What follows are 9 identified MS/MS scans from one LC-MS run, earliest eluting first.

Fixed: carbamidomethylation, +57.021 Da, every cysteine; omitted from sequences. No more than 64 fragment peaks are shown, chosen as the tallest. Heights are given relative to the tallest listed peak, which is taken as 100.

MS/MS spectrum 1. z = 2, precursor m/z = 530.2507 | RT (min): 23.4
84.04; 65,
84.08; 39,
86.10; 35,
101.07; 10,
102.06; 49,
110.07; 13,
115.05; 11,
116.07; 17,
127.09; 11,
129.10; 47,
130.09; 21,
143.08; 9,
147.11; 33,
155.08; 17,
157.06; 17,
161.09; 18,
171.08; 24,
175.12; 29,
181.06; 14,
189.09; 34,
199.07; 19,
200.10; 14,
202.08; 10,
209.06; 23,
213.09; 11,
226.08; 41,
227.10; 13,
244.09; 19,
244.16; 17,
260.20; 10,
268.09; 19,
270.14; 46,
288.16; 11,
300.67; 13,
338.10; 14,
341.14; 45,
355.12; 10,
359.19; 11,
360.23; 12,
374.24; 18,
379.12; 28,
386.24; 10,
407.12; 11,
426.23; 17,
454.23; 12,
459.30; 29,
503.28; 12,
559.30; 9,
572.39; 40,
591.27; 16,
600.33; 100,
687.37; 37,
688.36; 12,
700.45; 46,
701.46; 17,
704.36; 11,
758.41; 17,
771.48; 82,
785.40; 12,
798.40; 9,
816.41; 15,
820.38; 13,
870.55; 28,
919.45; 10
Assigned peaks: 147.11 y1 +K | 260.20 y2 +I | 374.24 y3 +N | 503.28 y4 +E | 600.33 y5 +P | 300.67 y5++ | 687.37 y6 +S | 816.41 y7 +E | 244.09 b2 +EN | 129.10 y1-H2O | 130.09 y1-NH3 | 798.40 y7-H2O | 226.08 b2-H2O | 355.12 b3-H2O | 102.06 a1 | 341.14 int PEN | 454.23 int PENI | 84.04 E-H2O immonium | 84.08 K-NH3 immonium | 86.10 L/I immonium
Sequence: ENESPENIK
Match confidence: confident, 99%
Intensity explained: 43%

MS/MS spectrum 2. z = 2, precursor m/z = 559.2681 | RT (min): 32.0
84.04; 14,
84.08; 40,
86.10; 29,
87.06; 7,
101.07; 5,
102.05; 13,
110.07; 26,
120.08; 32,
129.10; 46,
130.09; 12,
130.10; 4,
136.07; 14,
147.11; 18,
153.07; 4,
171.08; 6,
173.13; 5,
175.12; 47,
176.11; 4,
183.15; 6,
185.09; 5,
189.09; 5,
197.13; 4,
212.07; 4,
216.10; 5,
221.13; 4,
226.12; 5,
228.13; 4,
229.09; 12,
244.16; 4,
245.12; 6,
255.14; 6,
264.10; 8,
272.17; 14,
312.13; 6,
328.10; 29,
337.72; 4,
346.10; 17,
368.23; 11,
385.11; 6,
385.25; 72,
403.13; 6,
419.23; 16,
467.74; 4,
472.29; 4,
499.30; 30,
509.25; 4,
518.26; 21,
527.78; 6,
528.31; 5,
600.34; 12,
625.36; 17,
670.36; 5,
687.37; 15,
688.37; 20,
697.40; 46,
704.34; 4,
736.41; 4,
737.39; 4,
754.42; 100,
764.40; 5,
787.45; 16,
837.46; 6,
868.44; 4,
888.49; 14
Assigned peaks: 175.12 y1 +R | 385.25 y3 +PI | 499.30 y4 +N | 600.34 y5 +T | 697.40 y6 +P | 754.42 y7 +G | 368.23 y3-NH3 | 736.41 y7-H2O | 737.39 y7-NH3 | 837.46 y8-CH4SO | 346.10 b3-H2O | 403.13 b4-H2O | 102.05 a1 | 189.09 a2 | 216.10 int TN | 84.04 E-H2O immonium | 86.10 L/I immonium | 87.06 N immonium
Sequence: ESM[Oxidation]GPTNPIR
Match confidence: confident, 99%
Intensity explained: 46%

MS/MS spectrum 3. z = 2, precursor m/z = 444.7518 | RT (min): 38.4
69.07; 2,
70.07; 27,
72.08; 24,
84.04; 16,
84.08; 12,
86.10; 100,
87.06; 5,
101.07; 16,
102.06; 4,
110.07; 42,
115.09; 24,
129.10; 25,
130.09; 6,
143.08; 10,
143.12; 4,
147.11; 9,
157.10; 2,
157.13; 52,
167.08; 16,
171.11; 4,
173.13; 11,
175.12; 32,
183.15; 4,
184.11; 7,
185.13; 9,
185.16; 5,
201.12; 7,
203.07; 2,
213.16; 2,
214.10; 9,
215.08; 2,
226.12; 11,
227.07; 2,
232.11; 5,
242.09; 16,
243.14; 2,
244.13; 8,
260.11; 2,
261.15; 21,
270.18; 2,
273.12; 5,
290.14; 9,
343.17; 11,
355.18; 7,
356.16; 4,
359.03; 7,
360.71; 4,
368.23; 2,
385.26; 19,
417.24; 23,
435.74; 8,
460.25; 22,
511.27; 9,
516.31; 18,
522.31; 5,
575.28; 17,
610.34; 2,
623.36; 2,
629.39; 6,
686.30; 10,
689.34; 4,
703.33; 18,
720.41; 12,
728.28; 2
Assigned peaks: 147.11 y1 +K | 261.15 y2 +N | 417.24 y4 +GV | 516.31 y5 +V | 629.39 y6 +I | 260.11 b2 +QM | 129.10 y1-H2O | 130.09 y1-NH3 | 243.14 y2-H2O | 244.13 y2-NH3 | 242.09 b2-H2O | 355.18 b3-H2O | 356.16 b3-NH3 | 511.27 b5-H2O | 610.34 b6-H2O | 101.07 a1 | 232.11 a2 | 435.74 parent-H2O++ | 270.18 int IVG | 72.08 V immonium | 84.04 Q-NH3 immonium | 84.08 K-NH3 immonium | 86.10 L/I immonium | 87.06 N immonium
Sequence: QMIVGVNK
Match confidence: confident, 99%
Intensity explained: 44%
Likely also present: AASDTAHTDLAPTHPIR, charge 4, m/z 444.23; its peaks: 143.08 b2 | 175.12 y1 | 385.26 y3 | 522.31 y4 | 623.36 y5 | 720.41 y6

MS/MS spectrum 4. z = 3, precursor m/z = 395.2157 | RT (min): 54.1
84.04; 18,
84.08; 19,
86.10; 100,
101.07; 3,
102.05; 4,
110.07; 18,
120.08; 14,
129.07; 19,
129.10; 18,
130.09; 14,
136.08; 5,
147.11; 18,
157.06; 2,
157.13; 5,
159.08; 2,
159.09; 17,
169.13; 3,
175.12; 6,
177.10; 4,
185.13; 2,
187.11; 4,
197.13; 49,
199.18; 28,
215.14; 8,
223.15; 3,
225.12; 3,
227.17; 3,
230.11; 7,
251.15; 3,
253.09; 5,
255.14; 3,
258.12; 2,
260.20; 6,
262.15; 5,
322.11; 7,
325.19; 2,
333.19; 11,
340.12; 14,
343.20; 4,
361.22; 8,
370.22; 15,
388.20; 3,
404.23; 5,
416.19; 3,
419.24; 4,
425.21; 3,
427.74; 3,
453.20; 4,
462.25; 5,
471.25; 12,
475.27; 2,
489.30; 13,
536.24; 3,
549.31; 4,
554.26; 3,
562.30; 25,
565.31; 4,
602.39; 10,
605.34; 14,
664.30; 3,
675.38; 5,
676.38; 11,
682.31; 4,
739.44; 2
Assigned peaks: 147.11 y1 +K | 260.20 y2 +L | 489.30 y4 +TQ | 602.39 y5 +I | 739.44 y6 +H | 370.22 y6++ | 427.74 y7++ +D | 471.25 y8++ +S | 129.10 y1-H2O | 130.09 y1-NH3 | 361.22 y6-H2O++ | 462.25 y8-H2O++ | 225.12 b2-H2O | 102.05 a1 | 215.14 a2 | 322.11 int SDH-H2O | 325.19 int ITQ-H2O | 340.12 int SDH | 343.20 int ITQ | 84.04 E-H2O immonium | 84.08 K-NH3 immonium | 86.10 L/I immonium | 101.07 Q immonium | 110.07 H immonium
Sequence: EISDHITQLK
Match confidence: confident, 99%
Intensity explained: 52%

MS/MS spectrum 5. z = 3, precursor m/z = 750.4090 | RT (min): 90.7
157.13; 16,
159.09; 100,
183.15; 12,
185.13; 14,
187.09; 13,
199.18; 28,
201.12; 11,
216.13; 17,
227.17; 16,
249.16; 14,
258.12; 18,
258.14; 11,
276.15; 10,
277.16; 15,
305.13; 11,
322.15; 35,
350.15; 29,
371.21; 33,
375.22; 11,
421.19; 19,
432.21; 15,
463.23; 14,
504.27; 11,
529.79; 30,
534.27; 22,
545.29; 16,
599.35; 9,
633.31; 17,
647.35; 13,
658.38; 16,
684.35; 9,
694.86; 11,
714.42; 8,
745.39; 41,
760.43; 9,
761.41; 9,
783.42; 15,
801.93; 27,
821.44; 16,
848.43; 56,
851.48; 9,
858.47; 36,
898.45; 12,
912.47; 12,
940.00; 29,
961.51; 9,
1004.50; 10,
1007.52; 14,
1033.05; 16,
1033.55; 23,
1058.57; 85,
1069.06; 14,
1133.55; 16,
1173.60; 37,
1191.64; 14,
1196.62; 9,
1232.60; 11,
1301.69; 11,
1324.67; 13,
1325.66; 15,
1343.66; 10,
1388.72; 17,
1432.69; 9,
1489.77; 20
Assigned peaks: 276.15 y2 +EK | 375.22 y3 +V | 504.27 y4 +E | 633.31 y5 +E | 761.41 y6 +K | 848.43 y7 +S | 961.51 y8 +I | 1058.57 y9 +P | 529.79 y9++ | 1173.60 y10 +D | 1301.69 y11 +K | 1388.72 y12 +S | 694.86 y12++ | 1489.77 y13 +T | 745.39 y13++ | 801.93 y14++ +I | 858.47 y15++ +L | 940.00 y16++ +Y | 1033.05 y17++ +W | 185.13 b2 +LA | 371.21 b3 +W | 534.27 b4 +Y | 647.35 b5 +L | 760.43 b6 +I | 1191.64 b10 | 258.14 y2-H2O | 157.13 a2 | 199.18 int LI-CO | 201.12 int IS | 216.13 int SK | 227.17 int LI | 249.16 int YL-CO | 258.12 int AW | 277.16 int YL | 322.15 int WY-CO | 350.15 int WY | 421.19 int AWY | 432.21 int TSKD | 463.23 int WYL | 684.35 int PISKEE | 159.09 W immonium | 1033.55 y17++ 13C
Sequence: LAWYLITSKDPISKEEVEK
Match confidence: confident, 99%
Intensity explained: 78%

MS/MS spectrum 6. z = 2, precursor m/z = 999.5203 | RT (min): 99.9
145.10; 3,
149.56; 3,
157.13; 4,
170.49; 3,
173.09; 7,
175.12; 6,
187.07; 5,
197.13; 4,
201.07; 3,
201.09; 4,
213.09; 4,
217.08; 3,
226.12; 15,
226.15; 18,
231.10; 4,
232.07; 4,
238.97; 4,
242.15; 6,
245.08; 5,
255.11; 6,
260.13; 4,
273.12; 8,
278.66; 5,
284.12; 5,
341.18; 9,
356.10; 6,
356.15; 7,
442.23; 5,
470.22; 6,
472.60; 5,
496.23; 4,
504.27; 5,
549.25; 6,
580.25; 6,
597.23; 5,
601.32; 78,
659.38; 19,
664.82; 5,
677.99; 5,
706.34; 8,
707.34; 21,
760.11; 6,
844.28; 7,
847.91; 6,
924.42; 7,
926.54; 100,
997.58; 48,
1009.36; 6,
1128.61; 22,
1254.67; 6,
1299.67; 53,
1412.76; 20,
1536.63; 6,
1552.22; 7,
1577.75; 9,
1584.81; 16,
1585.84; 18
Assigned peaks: 175.12 y1 +R | 659.38 y6 | 926.54 y9 +PGL | 997.58 y10 +A | 1128.61 y11 +M | 1299.67 y13 +GN | 1412.76 y14 +L | 1584.81 y16 +GD | 173.09 b2 +TA | 145.10 a2 | 226.12 int APG | 242.15 int LQ
Sequence: TALQGDLGNMAPGLSVQAVR
Match confidence: probable, 90%
Intensity explained: 47%

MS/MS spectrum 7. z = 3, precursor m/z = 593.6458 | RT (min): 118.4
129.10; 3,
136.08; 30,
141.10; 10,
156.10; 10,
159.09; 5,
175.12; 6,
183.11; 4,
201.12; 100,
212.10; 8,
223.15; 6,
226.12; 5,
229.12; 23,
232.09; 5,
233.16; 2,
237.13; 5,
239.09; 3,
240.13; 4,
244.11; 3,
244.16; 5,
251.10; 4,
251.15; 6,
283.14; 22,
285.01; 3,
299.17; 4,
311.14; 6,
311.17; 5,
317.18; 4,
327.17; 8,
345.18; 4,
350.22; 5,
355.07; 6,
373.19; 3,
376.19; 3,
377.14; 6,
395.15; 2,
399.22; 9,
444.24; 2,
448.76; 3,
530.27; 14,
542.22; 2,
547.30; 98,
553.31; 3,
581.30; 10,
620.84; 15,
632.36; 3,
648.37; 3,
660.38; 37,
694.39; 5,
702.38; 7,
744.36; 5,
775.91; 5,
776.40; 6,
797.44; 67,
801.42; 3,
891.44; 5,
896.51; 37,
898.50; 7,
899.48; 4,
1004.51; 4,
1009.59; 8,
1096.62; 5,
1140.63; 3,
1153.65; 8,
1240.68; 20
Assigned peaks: 175.12 y1 +R | 547.30 y4 +PQF | 660.38 y5 +I | 797.44 y6 +H | 399.22 y6++ | 896.51 y7 +V | 448.76 y7++ | 1009.59 y8 +I | 1096.62 y9 +S | 1153.65 y10 +G | 1240.68 y11 +S | 620.84 y11++ | 702.38 y12++ +Y | 775.91 y13++ +F | 229.12 b2 +DI | 376.19 b3 +F | 530.27 y4-NH3 | 201.12 a2 | 223.15 int HI-CO | 226.12 int PQ | 232.09 int SGS | 237.13 int VH | 251.10 int YS | 251.15 int HI | 283.14 int FY-CO | 311.14 int FY | 345.18 int SGSI | 350.22 int IVH | 373.19 int PQF | 395.15 int YSGS | 136.08 Y immonium | 776.40 y13++ 13C
Sequence: DIFYSGSIVHIPQFR
Match confidence: confident, 99%
Intensity explained: 79%

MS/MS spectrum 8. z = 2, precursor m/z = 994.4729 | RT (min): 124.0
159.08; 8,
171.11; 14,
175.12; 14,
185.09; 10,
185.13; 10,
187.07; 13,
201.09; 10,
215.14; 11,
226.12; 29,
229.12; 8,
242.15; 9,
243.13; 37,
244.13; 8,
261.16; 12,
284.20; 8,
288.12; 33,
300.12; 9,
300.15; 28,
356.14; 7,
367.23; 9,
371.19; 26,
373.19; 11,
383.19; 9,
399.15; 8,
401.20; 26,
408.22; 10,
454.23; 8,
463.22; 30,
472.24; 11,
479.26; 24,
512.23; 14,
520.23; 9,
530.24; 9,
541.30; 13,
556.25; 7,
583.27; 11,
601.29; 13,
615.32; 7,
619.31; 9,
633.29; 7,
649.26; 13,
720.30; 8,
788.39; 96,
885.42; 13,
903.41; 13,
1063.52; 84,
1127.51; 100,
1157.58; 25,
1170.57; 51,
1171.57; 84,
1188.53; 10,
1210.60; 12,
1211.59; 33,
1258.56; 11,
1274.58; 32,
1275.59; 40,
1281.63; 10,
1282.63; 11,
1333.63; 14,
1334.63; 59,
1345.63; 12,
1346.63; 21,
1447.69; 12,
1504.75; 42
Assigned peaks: 261.16 y2 +NK | 408.22 y3 +F | 479.26 y4 +A | 1127.51 y9 | 1274.58 y10 +F | 1345.63 y11 +A | 243.13 b2 +LE | 401.20 b4 +TG | 530.24 b5 +E | 244.13 y2-NH3 | 1063.52 y9-CH4SO | 1281.63 y11-CH4SO | 383.19 b4-H2O | 512.23 b5-H2O | 215.14 a2 | 288.12 int ETG | 300.15 int GEL | 373.19 int FPQ | 649.26 int PQFM[Oxidation]E | 720.30 int PQFM[Oxidation]EA | 1282.63 y11-CH4SO 13C
Sequence: LETGELAFPQFM[Oxidation]EAFNK
Match confidence: probable, 95%
Intensity explained: 37%
Likely also present: GIAELGIYPAVDPLDSNSR, charge 2, m/z 994.01; its peaks: 171.11 b2 | 175.12 y1 | 242.15 b3 | 371.19 b4 | 463.22 y4 | 541.30 b6 | 788.39 y7 | 903.41 y8 | 1170.57 y11 | 1333.63 y12

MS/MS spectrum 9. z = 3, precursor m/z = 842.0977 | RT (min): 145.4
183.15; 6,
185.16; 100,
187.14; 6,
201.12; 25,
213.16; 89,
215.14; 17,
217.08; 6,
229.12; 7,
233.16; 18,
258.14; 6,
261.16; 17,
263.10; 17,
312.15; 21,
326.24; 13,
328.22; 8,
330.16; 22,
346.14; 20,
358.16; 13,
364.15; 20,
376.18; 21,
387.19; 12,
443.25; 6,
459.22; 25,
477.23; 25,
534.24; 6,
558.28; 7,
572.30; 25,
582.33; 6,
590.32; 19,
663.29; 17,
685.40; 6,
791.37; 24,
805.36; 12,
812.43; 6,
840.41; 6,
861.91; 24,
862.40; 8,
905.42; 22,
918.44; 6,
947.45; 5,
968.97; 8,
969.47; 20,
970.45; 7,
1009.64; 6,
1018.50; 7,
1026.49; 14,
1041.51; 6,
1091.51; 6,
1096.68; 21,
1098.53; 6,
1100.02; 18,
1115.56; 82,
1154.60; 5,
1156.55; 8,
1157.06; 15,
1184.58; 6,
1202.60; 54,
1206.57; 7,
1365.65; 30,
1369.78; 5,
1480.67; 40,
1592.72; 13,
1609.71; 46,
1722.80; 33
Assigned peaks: 534.24 y4 | 663.29 y5 +E | 791.37 y6 +K | 905.42 y7 +N | 1018.50 y8 +L | 1115.56 y9 +P | 558.28 y9++ | 1202.60 y10 +S | 1365.65 y11 +Y | 1480.67 y12 +D | 1609.71 y13 +E | 805.36 y13++ | 1722.80 y14 +L | 861.91 y14++ | 918.44 y15++ +L | 968.97 y16++ +T | 1026.49 y17++ +D | 1100.02 y18++ +F | 1156.55 y19++ +L | 213.16 b2 +IV | 326.24 b3 +L | 258.14 y2-H2O | 387.19 y3-H2O | 1098.53 y9-NH3 | 1184.58 y10-H2O | 1592.72 y13-NH3 | 1091.51 y18-NH3++ | 185.16 a2 | 187.14 int TL-CO | 215.14 int TL | 217.08 int DT | 233.16 int LF-CO | 261.16 int LF | 263.10 int FD | 312.15 int DTL-H2O | 328.22 int TLL | 330.16 int DTL | 346.14 int FDT-H2O | 358.16 int LED | 364.15 int FDT | 376.18 int LFD | 443.25 int DTLL | 477.23 int LFDT | 1157.06 y19++ 13C
Sequence: IVLFDTLLEDYSPLNKEEEEK
Match confidence: confident, 99%
Intensity explained: 81%

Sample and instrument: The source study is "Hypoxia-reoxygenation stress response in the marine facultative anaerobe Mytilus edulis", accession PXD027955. This one is from Mytilus edulis. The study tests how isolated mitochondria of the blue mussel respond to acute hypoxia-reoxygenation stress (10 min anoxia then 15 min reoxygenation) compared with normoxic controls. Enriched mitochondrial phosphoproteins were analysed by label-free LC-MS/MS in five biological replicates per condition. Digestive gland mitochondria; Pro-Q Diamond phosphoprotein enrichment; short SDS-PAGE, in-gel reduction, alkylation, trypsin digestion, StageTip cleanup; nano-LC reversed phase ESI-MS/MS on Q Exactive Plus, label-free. Enzymatic digestion was performed using trypsin.